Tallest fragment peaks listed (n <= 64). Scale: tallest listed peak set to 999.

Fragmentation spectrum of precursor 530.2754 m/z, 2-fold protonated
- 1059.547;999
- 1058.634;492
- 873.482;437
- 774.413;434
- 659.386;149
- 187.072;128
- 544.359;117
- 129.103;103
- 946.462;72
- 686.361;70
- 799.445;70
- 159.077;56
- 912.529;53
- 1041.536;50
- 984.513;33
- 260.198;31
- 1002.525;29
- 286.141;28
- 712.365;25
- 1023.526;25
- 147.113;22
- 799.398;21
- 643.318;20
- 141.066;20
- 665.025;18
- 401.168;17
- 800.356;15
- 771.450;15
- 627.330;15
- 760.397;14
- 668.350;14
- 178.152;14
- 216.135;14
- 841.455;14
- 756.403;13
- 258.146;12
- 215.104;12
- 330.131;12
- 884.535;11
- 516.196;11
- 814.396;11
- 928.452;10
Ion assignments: 260.198 = y2, 544.359 = y5, 659.386 = y6, 774.413 = y7, 873.482 = y8, 1002.525 = y9, 187.072 = b2, 286.141 = b3, 401.168 = b4, 516.196 = b5, 800.356 = b8, 928.452 = b9, 756.403 = y7-H2O, 984.513 = y9-H2O, 159.077 = a2, 258.146 = a3, 1059.547 = parent, 215.104 = int(VD), 330.131 = int(VDD)
Candidates:
- GEVDDGARKL (0.99)
Molecular formula: C43H74N14O17
Monoisotopic mass: 1058.5356 Da
Precursor mass error: +0.6 ppm
Cleavages seen: 7 of 9
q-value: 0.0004
From protein: Methionine aminopeptidase 1 (METAP1, P53582)
Position in protein: 239-248
Neutral mass: 1058.536 Da

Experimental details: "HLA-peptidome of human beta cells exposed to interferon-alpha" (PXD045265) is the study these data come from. The origin of the sample is Homo sapiens. Experimental condition: strain: ECN90 beta-cell line; material: pancreatic beta cells; treatment: interferon-alpha; fraction: even HPLC fractions pool. Prep note: protease digestion skipped. Tandem mass spectra were obtained on Q Exactive HF.